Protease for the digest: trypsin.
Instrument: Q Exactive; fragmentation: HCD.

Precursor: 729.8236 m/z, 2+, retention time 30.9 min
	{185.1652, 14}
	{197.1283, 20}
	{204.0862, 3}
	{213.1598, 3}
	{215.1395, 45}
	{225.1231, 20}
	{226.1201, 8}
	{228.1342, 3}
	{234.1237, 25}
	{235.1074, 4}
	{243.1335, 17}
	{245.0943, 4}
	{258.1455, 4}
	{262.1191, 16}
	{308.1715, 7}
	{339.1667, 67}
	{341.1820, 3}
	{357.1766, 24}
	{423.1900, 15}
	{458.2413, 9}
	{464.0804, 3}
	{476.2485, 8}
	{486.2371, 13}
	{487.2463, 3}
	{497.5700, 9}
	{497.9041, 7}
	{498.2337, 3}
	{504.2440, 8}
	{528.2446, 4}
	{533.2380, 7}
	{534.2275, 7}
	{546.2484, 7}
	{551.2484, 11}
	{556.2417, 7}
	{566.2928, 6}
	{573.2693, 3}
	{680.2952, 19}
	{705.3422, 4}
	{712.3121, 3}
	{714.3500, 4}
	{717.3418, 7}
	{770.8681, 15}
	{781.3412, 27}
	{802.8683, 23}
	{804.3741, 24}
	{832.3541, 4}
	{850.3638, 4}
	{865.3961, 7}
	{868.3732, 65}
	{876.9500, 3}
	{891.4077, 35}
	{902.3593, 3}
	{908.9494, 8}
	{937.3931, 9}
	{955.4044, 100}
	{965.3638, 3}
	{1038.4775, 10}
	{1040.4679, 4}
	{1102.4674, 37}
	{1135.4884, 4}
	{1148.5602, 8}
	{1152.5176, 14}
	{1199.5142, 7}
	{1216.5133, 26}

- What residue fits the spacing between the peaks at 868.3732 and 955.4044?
  The gap comes to 87.0312. The residue that fits is serine (S), residue mass 87.0320.

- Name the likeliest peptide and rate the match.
  ELNFSSTEQM[Oxidation]EK
ID confidence: near certain, 99%

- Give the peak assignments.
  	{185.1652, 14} ?
	{197.1283, 20} ?
	{204.0862, 3} ?
	{213.1598, 3} ?
	{215.1395, 45} a2
	{225.1231, 20} b2-H2O
	{226.1201, 8} ?
	{228.1342, 3} int LN
	{234.1237, 25} int NF-CO
	{235.1074, 4} int FS
	{243.1335, 17} b2
	{245.0943, 4} ?
	{258.1455, 4} y2-H2O
	{262.1191, 16} int NF
	{308.1715, 7} ?
	{339.1667, 67} b3-H2O
	{341.1820, 3} ?
	{357.1766, 24} b3
	{423.1900, 15} y3
	{458.2413, 9} ?
	{464.0804, 3} ?
	{476.2485, 8} a4
	{486.2371, 13} b4-H2O
	{487.2463, 3} ?
	{497.5700, 9} ?
	{497.9041, 7} ?
	{498.2337, 3} ?
	{504.2440, 8} b4
	{528.2446, 4} ?
	{533.2380, 7} y4-H2O
	{534.2275, 7} y4-NH3
	{546.2484, 7} ?
	{551.2484, 11} y4
	{556.2417, 7} ?
	{566.2928, 6} ?
	{573.2693, 3} b5-H2O
	{680.2952, 19} y5
	{705.3422, 4} ?
	{712.3121, 3} ?
	{714.3500, 4} ?
	{717.3418, 7} y6-CH4SO
	{770.8681, 15} ?
	{781.3412, 27} y6
	{802.8683, 23} ?
	{804.3741, 24} y7-CH4SO
	{832.3541, 4} ?
	{850.3638, 4} y7-H2O
	{865.3961, 7} ?
	{868.3732, 65} y7
	{876.9500, 3} ?
	{891.4077, 35} y8-CH4SO
	{902.3593, 3} ?
	{908.9494, 8} ?
	{937.3931, 9} y8-H2O
	{955.4044, 100} y8
	{965.3638, 3} ?
	{1038.4775, 10} y9-CH4SO
	{1040.4679, 4} ?
	{1102.4674, 37} y9
	{1135.4884, 4} ?
	{1148.5602, 8} ?
	{1152.5176, 14} y10-CH4SO
	{1199.5142, 7} ?
	{1216.5133, 26} y10

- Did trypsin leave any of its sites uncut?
  No.

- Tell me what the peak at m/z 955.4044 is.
  Peak m/z 955.4044 -> y8: the last 8 residues (SSTEQMEK), charge 1+.